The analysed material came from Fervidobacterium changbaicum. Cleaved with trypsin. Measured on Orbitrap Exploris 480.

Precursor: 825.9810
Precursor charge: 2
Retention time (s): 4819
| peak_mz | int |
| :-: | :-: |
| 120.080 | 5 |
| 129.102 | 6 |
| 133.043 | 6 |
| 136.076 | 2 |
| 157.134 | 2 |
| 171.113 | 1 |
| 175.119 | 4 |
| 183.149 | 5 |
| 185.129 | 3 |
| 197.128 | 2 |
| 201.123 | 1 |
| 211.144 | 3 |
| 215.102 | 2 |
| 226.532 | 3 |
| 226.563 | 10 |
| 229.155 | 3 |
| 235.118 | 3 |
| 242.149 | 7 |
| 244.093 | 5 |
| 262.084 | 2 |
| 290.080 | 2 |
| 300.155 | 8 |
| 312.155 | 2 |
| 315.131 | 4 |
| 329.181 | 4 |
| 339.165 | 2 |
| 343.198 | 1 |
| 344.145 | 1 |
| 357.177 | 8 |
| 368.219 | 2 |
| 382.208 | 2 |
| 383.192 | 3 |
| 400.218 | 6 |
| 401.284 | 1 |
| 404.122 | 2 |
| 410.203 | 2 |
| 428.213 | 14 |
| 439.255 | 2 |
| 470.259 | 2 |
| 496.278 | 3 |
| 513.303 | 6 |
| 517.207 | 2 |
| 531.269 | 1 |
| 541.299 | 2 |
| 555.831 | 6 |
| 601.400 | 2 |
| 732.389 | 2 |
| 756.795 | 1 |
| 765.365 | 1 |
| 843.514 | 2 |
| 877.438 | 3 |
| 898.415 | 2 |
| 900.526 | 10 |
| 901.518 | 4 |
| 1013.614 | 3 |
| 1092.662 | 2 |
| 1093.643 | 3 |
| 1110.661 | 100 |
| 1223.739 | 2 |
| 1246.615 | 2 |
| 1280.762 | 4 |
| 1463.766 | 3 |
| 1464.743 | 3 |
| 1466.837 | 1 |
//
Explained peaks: {"175.119": "y1", "401.284": "y3", "601.400": "y5", "843.514": "y7", "900.526": "y8", "1013.614": "y9", "1110.661": "y10", "555.831": "y10 2+", "1223.739": "y11", "1280.762": "y12", "1466.837": "y14", "185.129": "b2", "300.155": "b3", "428.213": "b5", "541.299": "b6", "1092.662": "y10-H2O", "1093.643": "y10-NH3", "410.203": "b5-H2O", "157.134": "a2", "400.218": "a5", "513.303": "a6", "171.113": "GI internal", "183.149": "IP-CO internal", "201.123": "TV internal", "211.144": "IP internal", "242.149": "AGI internal", "244.093": "DAG internal", "315.131": "ADAG internal", "329.181": "QTV internal", "357.177": "DAGI internal", "382.208": "PLGN internal"}
Hits: {"LADAGIPLGNQTVLLR": 0.99}
Elemental formula: C73H127N21O22
Theoretical neutral mass: 1649.9465 Da
Precursor error: +0.6 ppm
Intensity explained: 72%
Protein: L-lysine 2,3-aminomutase (ablA, A0ABX5QU99)
Organism: Fervidobacterium changbaicum
Observed mass: 1649.947 Da
Cleavage: one end was not made by the enzyme
Residues whose order the peaks leave open: L1-A2, N10-Q11, T12-V13